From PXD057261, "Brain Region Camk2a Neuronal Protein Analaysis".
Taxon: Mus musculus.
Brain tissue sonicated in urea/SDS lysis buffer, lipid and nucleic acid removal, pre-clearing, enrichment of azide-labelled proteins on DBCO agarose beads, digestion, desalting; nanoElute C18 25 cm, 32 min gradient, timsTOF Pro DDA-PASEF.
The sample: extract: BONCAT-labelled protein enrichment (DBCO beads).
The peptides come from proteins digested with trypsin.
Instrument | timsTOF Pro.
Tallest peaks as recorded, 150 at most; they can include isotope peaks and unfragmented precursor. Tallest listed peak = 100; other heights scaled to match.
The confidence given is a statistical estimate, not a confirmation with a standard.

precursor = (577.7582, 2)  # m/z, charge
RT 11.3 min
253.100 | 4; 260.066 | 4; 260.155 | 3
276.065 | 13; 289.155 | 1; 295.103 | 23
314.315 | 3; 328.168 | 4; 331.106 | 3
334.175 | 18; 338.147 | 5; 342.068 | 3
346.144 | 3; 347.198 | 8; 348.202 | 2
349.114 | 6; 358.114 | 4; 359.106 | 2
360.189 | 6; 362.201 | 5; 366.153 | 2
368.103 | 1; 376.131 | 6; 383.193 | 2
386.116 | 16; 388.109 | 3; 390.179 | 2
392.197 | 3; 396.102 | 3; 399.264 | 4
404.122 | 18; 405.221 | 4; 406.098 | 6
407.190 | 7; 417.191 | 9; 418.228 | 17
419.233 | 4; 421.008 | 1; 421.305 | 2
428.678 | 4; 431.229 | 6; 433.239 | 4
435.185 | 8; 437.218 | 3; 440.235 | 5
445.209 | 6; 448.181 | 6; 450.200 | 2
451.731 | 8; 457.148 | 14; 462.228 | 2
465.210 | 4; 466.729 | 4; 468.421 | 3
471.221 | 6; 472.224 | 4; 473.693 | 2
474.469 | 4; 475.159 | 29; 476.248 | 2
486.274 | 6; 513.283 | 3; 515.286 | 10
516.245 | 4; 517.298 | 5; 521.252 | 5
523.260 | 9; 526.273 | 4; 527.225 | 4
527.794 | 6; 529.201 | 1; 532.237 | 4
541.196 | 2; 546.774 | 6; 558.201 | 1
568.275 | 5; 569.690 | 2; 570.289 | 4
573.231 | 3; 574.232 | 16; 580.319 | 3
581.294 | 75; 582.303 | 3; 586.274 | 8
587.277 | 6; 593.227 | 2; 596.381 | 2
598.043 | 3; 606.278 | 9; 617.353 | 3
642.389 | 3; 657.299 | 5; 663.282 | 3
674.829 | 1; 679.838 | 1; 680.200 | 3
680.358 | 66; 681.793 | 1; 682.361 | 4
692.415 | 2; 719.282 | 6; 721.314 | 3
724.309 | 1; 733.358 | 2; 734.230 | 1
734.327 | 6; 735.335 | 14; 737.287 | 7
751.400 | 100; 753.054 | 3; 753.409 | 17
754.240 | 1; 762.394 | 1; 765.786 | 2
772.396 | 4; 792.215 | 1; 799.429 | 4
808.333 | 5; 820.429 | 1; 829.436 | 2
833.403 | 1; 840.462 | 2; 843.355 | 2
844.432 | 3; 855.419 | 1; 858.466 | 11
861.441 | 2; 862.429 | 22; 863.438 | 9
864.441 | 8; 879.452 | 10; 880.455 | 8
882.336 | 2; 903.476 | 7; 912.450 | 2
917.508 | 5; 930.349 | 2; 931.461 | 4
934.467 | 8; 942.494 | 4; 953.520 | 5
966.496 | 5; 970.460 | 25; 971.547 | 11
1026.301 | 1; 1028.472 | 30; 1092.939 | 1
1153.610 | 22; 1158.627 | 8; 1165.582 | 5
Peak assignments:
b2 276.065
AVY internal 334.175
y3 347.198
y3 M+1 348.202
a3 376.131
b3-18 386.116
b3 404.122
y4 418.228
y4 M+1 419.233
y8-18^2 431.229
YAAE internal 435.185
y8^2 440.235
b4-18 457.148
b4 475.159
b5 574.232
y5 581.294
y5 M+1 582.303
y6 680.358
b6-18 719.282
b6 737.287
y7 751.400
b7 808.333
y8-18 861.441
y8-17 862.429
y8-17 M+1 863.438
y8-17 M+2 864.441
y8 879.452
y8 M+1 880.455
y9 966.496
Assignment: (fo)-C(cam)SQAVYAAEK, probability 90%
PTMs: formylation on the N-terminus and carbamidomethylation on C1; Formula: C48H75N13O18S; Error: -4.8 ppm; Matched intensity: 48%; Bonds covered: 7 of 9; Protein's organism: Mus musculus; Precursor neutral mass: 1153.502 Da; Residues whose order the peaks leave open: A8-K10